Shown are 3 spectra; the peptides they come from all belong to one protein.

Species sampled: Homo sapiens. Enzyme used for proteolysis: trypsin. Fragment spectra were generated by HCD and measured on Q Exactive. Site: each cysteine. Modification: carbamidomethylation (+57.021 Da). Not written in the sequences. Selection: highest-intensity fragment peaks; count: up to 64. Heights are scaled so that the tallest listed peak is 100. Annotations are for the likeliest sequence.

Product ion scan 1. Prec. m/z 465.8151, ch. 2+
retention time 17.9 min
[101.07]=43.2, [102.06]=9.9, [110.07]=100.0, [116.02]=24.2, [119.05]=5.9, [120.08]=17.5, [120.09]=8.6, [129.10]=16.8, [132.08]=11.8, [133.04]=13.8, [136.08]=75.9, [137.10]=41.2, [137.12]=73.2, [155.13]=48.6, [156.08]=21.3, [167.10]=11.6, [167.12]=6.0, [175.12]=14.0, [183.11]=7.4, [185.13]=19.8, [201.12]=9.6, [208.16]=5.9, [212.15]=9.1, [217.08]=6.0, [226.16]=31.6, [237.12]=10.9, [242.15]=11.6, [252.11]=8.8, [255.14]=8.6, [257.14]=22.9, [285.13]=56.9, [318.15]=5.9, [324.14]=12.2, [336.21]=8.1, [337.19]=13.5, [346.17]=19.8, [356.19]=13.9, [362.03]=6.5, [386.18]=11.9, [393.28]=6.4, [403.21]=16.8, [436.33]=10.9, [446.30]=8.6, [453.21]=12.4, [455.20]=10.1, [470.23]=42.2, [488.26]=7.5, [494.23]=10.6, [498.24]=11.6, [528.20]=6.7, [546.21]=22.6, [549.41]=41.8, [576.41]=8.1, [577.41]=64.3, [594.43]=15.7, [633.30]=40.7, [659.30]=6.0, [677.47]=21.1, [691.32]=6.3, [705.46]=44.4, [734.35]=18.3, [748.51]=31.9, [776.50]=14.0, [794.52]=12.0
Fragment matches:
ion	m/z
y1 +K(+8)	155.13
y2 +A	226.16
b3 +R(+10)LL	393.28
b5 +AI	577.41
b6 +Q	705.46
b7 +A	776.50
y1-H2O	137.12
y3-H2O	336.21
y3-NH3	337.19
a5	549.41
a6	677.47
a7	748.51
immonium Q	101.07
Leading candidate: R(+10)LLAIQAK(+8)
Conf.: 99%
Other possibilities: none found

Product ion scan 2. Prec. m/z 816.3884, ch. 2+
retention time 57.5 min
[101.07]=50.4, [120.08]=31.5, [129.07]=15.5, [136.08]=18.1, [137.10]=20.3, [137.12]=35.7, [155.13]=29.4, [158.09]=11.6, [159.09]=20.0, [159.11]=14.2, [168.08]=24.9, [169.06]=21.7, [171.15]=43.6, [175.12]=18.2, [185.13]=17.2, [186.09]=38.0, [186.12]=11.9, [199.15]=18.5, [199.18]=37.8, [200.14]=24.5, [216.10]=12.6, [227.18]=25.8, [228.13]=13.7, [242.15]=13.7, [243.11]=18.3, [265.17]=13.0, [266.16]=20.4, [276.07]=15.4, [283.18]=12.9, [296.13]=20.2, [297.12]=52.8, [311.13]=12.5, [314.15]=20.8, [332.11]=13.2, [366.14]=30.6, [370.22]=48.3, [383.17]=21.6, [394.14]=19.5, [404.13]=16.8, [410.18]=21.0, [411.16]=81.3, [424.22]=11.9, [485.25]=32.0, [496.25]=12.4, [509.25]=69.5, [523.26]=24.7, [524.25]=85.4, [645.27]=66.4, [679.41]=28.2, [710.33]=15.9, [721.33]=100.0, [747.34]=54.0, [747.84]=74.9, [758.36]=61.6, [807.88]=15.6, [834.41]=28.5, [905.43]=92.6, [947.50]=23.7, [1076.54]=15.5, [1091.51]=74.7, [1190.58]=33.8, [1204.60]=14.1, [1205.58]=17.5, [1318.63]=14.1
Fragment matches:
ion	m/z
y1 +K(+8)	155.13
y2 +Q	283.18
y3 +S	370.22
y4 +D	485.25
y5 +C	645.27
y6 +L	758.36
y7 +F	905.43
y8 +W	1091.51
y9 +L	1204.60
y10 +N	1318.63
b2 +QG	186.09
b3 +Q	314.15
y1-H2O	137.12
y2-H2O	265.17
y2-NH3	266.16
b2-H2O	168.08
b2-NH3	169.06
b3-H2O	296.13
b3-NH3	297.12
b4-H2O	410.18
b4-NH3	411.16
b5-H2O	523.26
b5-NH3	524.25
b6-NH3	710.33
a1	101.07
a2	158.09
parent-NH3^2	807.88
internal-NL-CO	200.14
internal-SQ	216.10
internal-NL	228.13
internal-QN	243.11
internal-CD	276.07
immonium F	120.08
immonium W	159.09
Leading candidate: QGQNLWFLCDSQK(+8)
Conf.: 99%
Other possibilities: none found

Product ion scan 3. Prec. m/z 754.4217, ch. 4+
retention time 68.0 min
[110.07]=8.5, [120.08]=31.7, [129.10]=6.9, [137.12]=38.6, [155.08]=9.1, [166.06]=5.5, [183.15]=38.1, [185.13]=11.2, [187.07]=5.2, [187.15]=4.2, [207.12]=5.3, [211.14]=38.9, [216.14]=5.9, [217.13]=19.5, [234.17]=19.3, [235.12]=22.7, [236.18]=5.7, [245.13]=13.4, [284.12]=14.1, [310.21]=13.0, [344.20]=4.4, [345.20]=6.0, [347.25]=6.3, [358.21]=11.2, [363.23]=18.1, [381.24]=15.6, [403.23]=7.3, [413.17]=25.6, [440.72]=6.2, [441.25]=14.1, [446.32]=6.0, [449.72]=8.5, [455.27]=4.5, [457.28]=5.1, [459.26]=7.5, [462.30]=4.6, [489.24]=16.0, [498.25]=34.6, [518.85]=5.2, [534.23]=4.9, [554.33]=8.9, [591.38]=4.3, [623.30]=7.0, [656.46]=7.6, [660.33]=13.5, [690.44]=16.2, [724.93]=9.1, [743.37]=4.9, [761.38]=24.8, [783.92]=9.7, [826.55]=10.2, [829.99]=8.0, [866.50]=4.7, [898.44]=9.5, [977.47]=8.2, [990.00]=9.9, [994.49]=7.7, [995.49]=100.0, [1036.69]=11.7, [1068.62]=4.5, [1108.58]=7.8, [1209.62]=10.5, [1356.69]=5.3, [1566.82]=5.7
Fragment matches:
ion	m/z
y1 +R(+10)	185.13
y3 +AF	403.23
y5 +QE	660.33
y6 +T	761.38
y7 +H	898.44
y7^2	449.72
y8 +P	995.49
y8^2	498.25
y9 +I	1108.58
y10 +T	1209.62
y11 +F	1356.69
y13 +PL	1566.82
y13^2	783.92
y17^2	990.00
b2 +K(+8)P	234.17
b3 +F	381.24
b5 +PL	591.38
b6 +V	690.44
b7 +K(+8)	826.55
b8^2 +P	462.30
b9 +L	1036.69
b9^2	518.85
b13^2	724.93
b15^2 +PL	829.99
y6-H2O	743.37
y7-H2O^2	440.72
y8-H2O	977.47
y8-H2O^2	489.24
b3-H2O	363.23
internal-PG	155.08
internal-PL-CO	183.15
internal-GE	187.07
internal-PH-CO	207.12
internal-PL	211.14
internal-PF-CO	217.13
internal-PH	235.12
internal-VK(+8)	236.18
internal-PF	245.13
internal-PGE	284.12
internal-PLV	310.21
internal-K(+8)PL	347.25
internal-FPL	358.21
internal-PGEE	413.17
internal-PLVK(+8)	446.32
internal-PFPL	455.27
internal-FPLV	457.28
internal-PLFT	459.26
internal-PFPLV	554.33
internal-PLPGEE	623.30
internal-PLVK(+8)PL	656.46
immonium H	110.07
immonium F	120.08
Leading candidate: K(+8)PFPLVK(+8)PLPGEEPLFTIPHTQEAFR(+10)
Conf.: 99%
Other possibilities: none found

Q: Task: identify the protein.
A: Tyrosine-protein kinase BAZ1B (BAZ1B, Q9UIG0).

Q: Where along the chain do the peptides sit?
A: KPFPLVKPLPGEEPLFTIPHTQEAFR (8-33), RLLAIQAK (846-853), QGQNLWFLCDSQK (986-998).

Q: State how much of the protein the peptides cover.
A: Residue count: 47 covered of 1483 total (3%).